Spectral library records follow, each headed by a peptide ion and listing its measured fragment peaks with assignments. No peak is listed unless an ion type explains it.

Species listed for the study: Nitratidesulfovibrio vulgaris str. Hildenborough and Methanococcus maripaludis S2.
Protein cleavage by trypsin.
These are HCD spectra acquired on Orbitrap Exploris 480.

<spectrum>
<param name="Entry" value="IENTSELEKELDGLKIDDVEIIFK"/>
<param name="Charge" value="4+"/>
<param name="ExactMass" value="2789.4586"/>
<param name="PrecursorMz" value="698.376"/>
<mz>102.06 120.08 129.10 147.11 188.10 215.14 216.10 243.13 294.18 407.27 520.35 610.35 695.40 748.46 752.92 778.42 809.45 812.11 850.12 863.49 873.98 893.14 938.03 938.53 978.52 1002.54 1059.10 1091.60 1123.61 1167.14 1217.65 1219.70</mz>
<intensity>117 181 732 186 98 999 146 648 376 150 77 185 330 92 88 204 92 246 877 109 169 660 84 157 352 126 121 327 91 210 99 97</intensity>
<label>"imm E" "imm F" "y1-H2O" "y1" "internal NT-CO" "a2" "internal NT" "b2" "y2" "y3" "y4" "y10^2" "y12^2" "y6" "y13^2" "y20^3" "y14^2" "y21^3" "y22^3" "y7" "y15^2" "y23^3" "y16^2" "y16^2 iso1" "y8" "y17^2" "y18^2" "y9" "y19^2" "y20^2" "y21^2" "y10"</label>
</spectrum>
Reliability: 0.99

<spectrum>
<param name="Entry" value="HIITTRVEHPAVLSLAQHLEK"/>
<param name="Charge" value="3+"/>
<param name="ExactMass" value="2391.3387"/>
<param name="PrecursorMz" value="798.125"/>
<mz>110.07 169.10 223.16 251.15 268.17 389.24 526.30 544.31 592.83 628.35 653.38 677.89 725.40 734.43 768.94 792.13 838.48 870.01 925.52 934.04 950.55 1015.07 1038.60 1059.61 1071.62 1087.61 1128.16 1137.67 1305.76</mz>
<intensity>561 88 606 574 103 109 121 392 107 393 335 394 165 216 115 133 133 105 361 256 146 159 292 90 999 538 241 179 158</intensity>
<label>"imm H" "internal PA" "a2" "b2" "internal PAV" "y3" "y4" "b9^2" "b10^2" "b11^2" "y12^2" "b12^2" "y6" "b13^2" "b14-H2O^2" "p-H2O^3" "y7" "b16^2" "y8" "b17^2" "b8" "y18^2" "y9" "a9" "y19^2" "b9" "y20^2" "y10" "y12"</label>
</spectrum>
Reliability: 0.99

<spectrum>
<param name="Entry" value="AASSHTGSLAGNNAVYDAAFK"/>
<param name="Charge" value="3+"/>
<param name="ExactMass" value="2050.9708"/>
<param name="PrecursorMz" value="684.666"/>
<mz>110.07 115.09 129.10 136.08 143.08 147.11 158.09 186.09 294.18 365.22 436.26 454.21 527.75 551.28 555.25 576.26 584.77 611.28 611.78 620.29 681.30 699.31 714.35 794.38 812.39 813.41 883.43 884.45 940.45 998.50 1054.49 1152.54 1169.56</mz>
<intensity>81 106 137 72 98 124 70 64 184 109 184 68 62 188 73 146 241 78 117 327 99 210 999 205 289 827 297 401 201 130 146 89 85</intensity>
<label>"imm H" "a2" "y1-H2O" "imm Y" "b2" "y1" "internal NA-CO" "internal NA" "y2" "y3" "y4" "b5" "b12^2" "y5" "b6" "b13-NH3^2" "b13^2" "b14-H2O^2" "b14-NH3^2" "b14^2" "b8-H2O" "b8" "y6" "b9-H2O" "b9" "y7" "b10" "y8" "b11" "y9" "b12" "y11-NH3" "y11"</label>
</spectrum>
Reliability: 0.99